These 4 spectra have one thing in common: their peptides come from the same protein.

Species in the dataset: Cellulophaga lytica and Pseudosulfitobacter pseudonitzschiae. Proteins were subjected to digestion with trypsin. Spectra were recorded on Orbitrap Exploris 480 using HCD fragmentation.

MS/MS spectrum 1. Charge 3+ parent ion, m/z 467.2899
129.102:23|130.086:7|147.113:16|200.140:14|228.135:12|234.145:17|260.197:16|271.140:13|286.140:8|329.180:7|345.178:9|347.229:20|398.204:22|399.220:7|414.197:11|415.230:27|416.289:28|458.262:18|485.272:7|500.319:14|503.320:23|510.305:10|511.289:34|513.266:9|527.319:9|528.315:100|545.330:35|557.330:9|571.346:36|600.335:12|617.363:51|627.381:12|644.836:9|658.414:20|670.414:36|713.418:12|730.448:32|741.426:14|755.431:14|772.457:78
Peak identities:
mz,ion
147.113,y1+ +K
234.145,y2+ +S
347.229,y3+ +I
503.320,y5+ +GV
617.363,y6+ +N
730.448,y7+ +L
345.178,b3+ +TKD
458.262,b4+ +I
571.346,b5+ +L
670.414,b6+ +V
527.319,b10++
627.381,b12++ +IS
129.102,y1-H2O+
130.086,y1-NH3+
600.335,y6-NH3+
713.418,y7-NH3+
271.140,internal NGV
Interpretation: TKDILVLNGVISK
Confidence in the match: 0.99

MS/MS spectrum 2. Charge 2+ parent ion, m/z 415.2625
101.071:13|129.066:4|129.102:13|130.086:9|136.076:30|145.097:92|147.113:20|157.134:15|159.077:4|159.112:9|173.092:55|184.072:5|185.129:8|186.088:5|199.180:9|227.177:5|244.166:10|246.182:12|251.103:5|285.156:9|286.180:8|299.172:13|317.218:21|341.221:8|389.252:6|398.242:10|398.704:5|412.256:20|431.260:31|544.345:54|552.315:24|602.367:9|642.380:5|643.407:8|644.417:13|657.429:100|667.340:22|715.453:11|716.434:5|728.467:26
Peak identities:
mz,ion
147.113,y1+ +K
246.182,y2+ +V
317.218,y3+ +A
431.260,y4+ +N
544.345,y5+ +I
657.429,y6+ +L
728.467,y7+ +A
173.092,b2+ +TA
129.102,y1-H2O+
130.086,y1-NH3+
145.097,a2+
157.134,internal AL-CO
185.129,internal AL
186.088,internal NA
199.180,internal LI-CO
227.177,internal LI
285.156,internal NAV
299.172,internal INA
341.221,internal LIN
398.242,internal INAV
412.256,internal ALIN
Interpretation: TALINAVK
Confidence in the match: 0.99

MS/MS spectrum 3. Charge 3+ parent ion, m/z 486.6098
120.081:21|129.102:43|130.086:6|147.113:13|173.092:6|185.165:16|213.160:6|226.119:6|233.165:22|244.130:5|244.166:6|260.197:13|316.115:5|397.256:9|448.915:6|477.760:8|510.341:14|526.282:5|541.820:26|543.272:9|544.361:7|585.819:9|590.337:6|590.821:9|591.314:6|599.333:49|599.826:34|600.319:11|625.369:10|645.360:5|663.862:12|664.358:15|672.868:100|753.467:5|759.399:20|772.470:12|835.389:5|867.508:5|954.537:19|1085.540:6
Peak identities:
mz,ion
147.113,y1+ +K
260.197,y2+ +L
397.256,y3+ +H
510.341,y4+ +I
625.369,y5+ +D
753.467,y6+ +K
867.508,y7+ +N
954.537,y8+ +S
541.820,y9++ +K
599.333,y10++ +D
672.868,y11++ +F
448.915,y11+++
591.314,b5+
129.102,y1-H2O+
130.086,y1-NH3+
590.821,y10-NH3++
663.862,y11-H2O++
664.358,y11-NH3++
244.130,b4-NH3++
233.165,a2+
120.081,Imm-F
Interpretation: IFDKSNKDIHLK
Confidence in the match: 0.99

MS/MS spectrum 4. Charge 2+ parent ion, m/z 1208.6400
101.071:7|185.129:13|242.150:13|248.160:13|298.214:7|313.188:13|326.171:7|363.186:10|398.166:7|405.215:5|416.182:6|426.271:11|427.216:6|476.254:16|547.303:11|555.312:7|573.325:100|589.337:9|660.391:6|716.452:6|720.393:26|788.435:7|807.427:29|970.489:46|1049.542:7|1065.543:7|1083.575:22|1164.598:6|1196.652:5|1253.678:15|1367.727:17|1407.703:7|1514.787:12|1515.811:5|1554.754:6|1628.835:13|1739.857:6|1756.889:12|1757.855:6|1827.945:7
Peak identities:
mz,ion
248.160,y2+ +TK
363.186,y3+ +D
573.325,y5+ +PL
720.393,y6+ +F
807.427,y7+ +S
970.489,y8+ +Y
1083.575,y9+ +I
1196.652,y10+ +L
1253.678,y11+ +G
1367.727,y12+ +N
1514.787,y13+ +F
1628.835,y14+ +N
1756.889,y15+ +Q
1827.945,y16+ +A
185.129,b2+ +IA
298.214,b3+ +L
426.271,b4+ +Q
589.337,b5+ +Y
788.435,b7+ +AQ
1049.542,b9+ +NF
555.312,y5-H2O+
1739.857,y15-NH3+
242.150,internal LQ
313.188,internal ALQ
326.171,internal PLD
405.215,internal LQY
427.216,internal PLDT
476.254,internal ALQY
101.071,Imm-Q
Interpretation: IALQYAQNFNGLIYSFPLDTK
Confidence in the match: 0.99

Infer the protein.
Amidohydrolase (Celly_2741, F0RAY1, Cellulophaga lytica).

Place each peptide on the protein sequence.
IFDKSNKDIHLK (10-21), TKDILVLNGVISK (22-34), IALQYAQNFNGLIYSFPLDTK (166-186), TALINAVK (290-297).

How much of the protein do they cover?
Residues covered: 54; residues in the protein: 418; coverage: 13%.